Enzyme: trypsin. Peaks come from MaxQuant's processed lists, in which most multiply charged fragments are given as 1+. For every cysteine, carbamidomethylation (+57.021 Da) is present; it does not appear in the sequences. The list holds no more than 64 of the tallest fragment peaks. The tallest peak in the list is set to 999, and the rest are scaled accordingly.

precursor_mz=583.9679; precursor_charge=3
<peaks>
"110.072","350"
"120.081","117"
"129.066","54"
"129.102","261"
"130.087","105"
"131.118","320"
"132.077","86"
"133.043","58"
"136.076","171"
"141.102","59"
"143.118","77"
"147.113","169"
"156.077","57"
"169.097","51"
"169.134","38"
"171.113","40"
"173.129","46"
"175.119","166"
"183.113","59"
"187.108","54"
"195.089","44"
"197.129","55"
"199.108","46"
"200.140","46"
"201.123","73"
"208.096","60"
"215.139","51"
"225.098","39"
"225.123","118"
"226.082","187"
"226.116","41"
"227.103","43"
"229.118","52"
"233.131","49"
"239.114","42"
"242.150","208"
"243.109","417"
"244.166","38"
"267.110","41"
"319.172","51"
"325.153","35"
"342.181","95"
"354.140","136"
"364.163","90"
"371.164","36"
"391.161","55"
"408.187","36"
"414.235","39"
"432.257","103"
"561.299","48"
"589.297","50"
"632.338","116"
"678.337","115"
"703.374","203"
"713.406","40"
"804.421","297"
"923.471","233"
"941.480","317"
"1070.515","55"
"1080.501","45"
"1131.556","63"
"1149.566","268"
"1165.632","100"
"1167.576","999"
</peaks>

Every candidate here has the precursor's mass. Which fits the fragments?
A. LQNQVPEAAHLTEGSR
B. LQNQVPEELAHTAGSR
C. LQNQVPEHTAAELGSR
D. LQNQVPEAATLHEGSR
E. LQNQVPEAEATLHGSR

LQNQVPEHTAAELGSR, choice C. Matching the b and y ions to the spectrum gives 6 for A, 6 for B, 11 for C, 7 for D and 6 for E.

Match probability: 99%
Fragment annotation: 175.119 [y1], 319.172 [y3], 432.257 [y4], 561.299 [y5], 632.338 [y6], 703.374 [y7], 804.421 [y8], 941.480 [y9], 1070.515 [y10], 1167.576 [y11], 242.150 [b2], 923.471 [y9-H2O], 1149.566 [y11-H2O], 225.123 [b2-NH3], 143.118 [internal-LG-CO], 169.134 [internal-VP-CO], 171.113 [internal-LG], 197.129 [internal-VP], 199.108 [internal-PE-CO], 227.103 [internal-PE], 239.114 [internal-HT], 243.109 [internal-QN], 267.110 [internal-EH], 364.163 [internal-PEH], 110.072 [imm. H]